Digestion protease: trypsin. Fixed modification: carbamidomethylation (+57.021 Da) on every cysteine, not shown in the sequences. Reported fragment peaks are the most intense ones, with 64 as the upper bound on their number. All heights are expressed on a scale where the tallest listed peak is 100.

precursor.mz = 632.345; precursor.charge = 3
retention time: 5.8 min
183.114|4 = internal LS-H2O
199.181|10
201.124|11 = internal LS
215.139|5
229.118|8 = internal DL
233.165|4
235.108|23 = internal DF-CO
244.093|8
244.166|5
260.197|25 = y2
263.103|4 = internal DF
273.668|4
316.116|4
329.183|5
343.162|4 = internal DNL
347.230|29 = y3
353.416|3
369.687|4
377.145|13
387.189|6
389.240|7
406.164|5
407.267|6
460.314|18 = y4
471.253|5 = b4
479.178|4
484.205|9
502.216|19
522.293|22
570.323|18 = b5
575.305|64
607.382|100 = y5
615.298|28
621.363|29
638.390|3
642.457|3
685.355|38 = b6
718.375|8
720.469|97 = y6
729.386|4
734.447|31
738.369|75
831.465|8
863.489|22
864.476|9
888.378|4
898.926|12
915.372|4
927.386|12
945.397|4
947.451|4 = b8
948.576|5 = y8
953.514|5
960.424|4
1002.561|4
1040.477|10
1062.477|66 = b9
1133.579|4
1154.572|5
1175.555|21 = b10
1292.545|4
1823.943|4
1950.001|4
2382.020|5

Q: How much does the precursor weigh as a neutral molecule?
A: Neutral mass = 3 × (m/z − 1.00728) = 1894.013 Da.

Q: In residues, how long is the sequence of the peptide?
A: The peptide has 16 residues.

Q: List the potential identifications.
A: KDNLVDFDDLLFLSLK
Posterior probability: 0.99
Probable co-eluting peptide: LGDTDLIAEVEHDYTIYGEELK [z=4] - b4 387.189, y3 389.240, b5 502.216, y5 575.305, b6 615.298, y6 738.369